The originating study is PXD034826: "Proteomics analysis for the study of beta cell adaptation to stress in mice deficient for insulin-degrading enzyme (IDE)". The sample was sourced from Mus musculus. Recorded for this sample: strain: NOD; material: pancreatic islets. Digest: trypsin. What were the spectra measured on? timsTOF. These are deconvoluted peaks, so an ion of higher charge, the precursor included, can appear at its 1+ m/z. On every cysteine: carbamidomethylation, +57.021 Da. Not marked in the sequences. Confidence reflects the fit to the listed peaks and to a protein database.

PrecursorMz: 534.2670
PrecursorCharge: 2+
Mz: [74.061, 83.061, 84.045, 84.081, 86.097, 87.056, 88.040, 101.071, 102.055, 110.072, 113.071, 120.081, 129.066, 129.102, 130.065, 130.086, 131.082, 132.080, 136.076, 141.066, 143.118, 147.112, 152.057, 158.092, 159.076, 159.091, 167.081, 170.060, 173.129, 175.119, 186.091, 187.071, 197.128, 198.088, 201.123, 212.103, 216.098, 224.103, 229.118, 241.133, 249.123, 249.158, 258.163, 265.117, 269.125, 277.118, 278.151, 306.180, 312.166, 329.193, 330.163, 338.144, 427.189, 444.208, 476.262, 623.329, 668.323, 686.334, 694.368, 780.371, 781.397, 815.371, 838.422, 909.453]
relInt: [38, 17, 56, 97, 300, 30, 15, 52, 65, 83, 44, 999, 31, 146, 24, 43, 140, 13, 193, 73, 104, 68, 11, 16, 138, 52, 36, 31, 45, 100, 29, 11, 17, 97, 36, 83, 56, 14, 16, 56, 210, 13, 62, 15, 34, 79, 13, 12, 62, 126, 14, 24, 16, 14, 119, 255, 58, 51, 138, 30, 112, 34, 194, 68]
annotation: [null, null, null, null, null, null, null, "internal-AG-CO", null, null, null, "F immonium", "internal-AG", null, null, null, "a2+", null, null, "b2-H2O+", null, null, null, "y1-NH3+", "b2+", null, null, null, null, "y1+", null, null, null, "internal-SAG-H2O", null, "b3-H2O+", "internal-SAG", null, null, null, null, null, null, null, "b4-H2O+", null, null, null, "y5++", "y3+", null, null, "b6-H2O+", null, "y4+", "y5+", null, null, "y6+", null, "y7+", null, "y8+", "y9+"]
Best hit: ASAGSAFFPGR
Chance of being right: 99%
Mods: none | Chemical formula: C48H70N14O14 | Share of listed intensity explained: 56% | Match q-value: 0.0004 | Source protein: Phenylalanine--tRNA ligase beta subunit (Farsb, Q9WUA2) | Position in protein: 537-547 | Taxon: Mus musculus | Measured neutral mass: 1066.519 Da